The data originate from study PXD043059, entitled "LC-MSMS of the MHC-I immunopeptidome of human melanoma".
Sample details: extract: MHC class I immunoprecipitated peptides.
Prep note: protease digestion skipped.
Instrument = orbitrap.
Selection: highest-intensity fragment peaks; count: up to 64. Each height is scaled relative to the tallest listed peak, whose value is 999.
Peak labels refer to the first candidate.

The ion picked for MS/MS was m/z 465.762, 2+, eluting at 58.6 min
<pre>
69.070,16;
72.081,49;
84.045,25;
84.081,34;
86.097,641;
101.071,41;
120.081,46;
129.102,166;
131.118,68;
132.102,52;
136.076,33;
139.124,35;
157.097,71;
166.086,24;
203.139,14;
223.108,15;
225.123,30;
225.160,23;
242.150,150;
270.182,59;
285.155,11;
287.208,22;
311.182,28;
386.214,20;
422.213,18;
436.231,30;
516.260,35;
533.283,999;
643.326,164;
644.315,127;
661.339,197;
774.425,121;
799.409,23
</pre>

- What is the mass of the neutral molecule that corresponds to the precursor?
  929.509 Da, calculated as (m/z − 1.00728) × 2.

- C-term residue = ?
  Phenylalanine [F].

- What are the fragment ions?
  y1 = 166.086; y2 = 223.108; y4 = 436.231; y5 = 533.283; y6 = 661.339; y7 = 774.425; b2 = 157.097; b3 = 270.182; y5-NH3 = 516.260; y6-NH3 = 644.315; a2 = 129.102; internal IQ = 242.150; internal PGR = 311.182; imm V = 72.081; imm Q-NH3 = 84.045; imm L/I = 86.097; imm Q = 101.071; imm F = 120.081

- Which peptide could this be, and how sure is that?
  GVIQPGRGF
Assignment confidence: 0.99

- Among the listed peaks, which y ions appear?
  y1, y2, y4, y5, y6 and y7.

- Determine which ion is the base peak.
  The ion y5 gives the peak at m/z 533.283; it corresponds to the last 5 residues (PGRGF), charge 1+.